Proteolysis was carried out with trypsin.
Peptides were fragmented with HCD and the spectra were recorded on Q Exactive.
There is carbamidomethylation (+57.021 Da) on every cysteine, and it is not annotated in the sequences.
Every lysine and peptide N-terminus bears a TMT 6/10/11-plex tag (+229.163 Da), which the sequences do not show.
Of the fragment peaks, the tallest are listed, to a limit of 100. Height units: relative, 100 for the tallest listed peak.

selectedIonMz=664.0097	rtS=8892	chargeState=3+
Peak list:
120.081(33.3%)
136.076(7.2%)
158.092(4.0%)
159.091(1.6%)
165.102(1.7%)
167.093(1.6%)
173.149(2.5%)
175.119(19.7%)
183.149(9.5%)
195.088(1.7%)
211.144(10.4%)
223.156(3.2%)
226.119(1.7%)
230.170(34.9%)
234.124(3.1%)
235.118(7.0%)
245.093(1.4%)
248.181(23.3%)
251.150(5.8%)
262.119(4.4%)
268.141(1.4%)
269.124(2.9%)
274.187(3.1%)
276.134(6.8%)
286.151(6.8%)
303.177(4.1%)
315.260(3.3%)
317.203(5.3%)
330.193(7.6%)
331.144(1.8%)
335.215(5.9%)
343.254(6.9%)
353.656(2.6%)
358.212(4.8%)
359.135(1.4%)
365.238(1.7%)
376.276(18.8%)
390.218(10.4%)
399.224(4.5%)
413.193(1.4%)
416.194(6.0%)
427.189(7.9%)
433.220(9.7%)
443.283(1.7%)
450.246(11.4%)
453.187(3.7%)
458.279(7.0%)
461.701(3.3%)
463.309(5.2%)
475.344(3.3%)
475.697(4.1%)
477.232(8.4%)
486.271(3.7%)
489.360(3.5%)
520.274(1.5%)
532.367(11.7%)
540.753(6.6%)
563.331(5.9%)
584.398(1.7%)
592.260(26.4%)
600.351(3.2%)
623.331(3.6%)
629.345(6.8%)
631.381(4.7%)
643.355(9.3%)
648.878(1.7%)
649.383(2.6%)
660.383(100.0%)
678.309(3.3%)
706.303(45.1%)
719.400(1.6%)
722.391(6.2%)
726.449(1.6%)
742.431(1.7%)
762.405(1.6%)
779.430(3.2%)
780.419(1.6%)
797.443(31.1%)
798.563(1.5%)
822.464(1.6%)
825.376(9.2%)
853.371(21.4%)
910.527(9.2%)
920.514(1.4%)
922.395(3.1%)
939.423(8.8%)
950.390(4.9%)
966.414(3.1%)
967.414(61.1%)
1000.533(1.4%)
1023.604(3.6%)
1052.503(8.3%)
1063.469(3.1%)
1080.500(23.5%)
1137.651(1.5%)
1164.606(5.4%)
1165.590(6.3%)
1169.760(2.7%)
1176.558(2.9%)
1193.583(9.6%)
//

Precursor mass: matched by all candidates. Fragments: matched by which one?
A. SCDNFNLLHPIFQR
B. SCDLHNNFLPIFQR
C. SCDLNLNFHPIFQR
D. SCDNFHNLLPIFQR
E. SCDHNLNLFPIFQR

A - SCDNFNLLHPIFQR. Matched b and y ion counts: 18 for A, 9 for B, 12 for C, 11 for D and 8 for E.

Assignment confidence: 99%
Marked peaks:
660.383,y_5
967.414,b_6
706.303,b_4
230.170,tag ion
120.081,imm. F
797.443,y_6
592.260,b_3
1080.500,b_7
853.371,b_5
175.119,y_1
450.246,y_3
211.144,int. PI
433.220,y_3-NH3
1193.583,b_8
183.149,int. PI-CO
643.355,y_5-NH3
825.376,a_5
910.527,y_7
939.423,a_6
477.232,b_2
1052.503,a_7
235.118,int. HP
286.151,y_2-NH3
276.134,int. FQ
1165.590,a_8
563.331,y_4
251.150,int. LH
317.203,b_1
950.390,b_6-NH3
358.212,int. PIF
399.224,y_6^2
262.119,int. NF
303.177,y_2
158.092,y_1-NH3
486.271,int. PIFQ
1023.604,y_8
678.309,a_4
223.156,int. LH-CO
1063.469,b_7-NH3
234.124,int. NF-CO
1176.558,b_8-NH3
780.419,y_6-NH3
1137.651,y_9